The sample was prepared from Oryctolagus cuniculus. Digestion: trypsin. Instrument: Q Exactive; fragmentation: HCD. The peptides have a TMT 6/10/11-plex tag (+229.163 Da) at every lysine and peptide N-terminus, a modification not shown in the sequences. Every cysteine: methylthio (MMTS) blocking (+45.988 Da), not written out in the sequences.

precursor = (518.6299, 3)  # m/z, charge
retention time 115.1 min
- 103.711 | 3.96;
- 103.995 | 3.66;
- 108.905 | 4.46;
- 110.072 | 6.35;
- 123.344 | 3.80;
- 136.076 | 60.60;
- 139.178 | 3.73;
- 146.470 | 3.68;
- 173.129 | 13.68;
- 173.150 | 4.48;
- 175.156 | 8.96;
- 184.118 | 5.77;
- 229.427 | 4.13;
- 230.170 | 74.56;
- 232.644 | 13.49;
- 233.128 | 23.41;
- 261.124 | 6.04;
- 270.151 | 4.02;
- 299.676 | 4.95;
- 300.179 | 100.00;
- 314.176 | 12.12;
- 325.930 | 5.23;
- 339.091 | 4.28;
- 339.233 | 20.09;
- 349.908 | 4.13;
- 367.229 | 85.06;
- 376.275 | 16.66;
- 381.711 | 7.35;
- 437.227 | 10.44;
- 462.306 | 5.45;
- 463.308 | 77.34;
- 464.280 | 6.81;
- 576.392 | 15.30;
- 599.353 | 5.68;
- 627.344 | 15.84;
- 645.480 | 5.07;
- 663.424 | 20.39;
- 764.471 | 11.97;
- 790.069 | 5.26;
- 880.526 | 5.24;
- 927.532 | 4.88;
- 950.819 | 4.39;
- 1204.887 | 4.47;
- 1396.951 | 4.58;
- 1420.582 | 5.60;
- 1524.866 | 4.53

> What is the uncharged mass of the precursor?
It is 1552.868 Da, since (m/z − 1.00728) × 3 gives that value.

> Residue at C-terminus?
Lysine, written K.

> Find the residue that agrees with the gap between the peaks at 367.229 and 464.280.
A residue mass of 97.053, that of proline (P), matches the observed gap of 97.051.

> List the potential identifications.
HPYYTSISK - near certain

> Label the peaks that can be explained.
110.072 immonium H, 136.076 immonium Y, 184.118 b1^2, 230.170 tag ion, 232.644 b2^2, 233.128 int PY-CO, 261.124 int PY, 314.176 b3^2, 339.233 a1, 367.229 b1, 376.275 y1, 437.227 b5-H2O^2, 463.308 y2, 464.280 b2, 576.392 y3, 599.353 a3, 627.344 b3, 663.424 y4, 764.471 y5, 927.532 y6

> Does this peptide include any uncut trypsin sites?
No.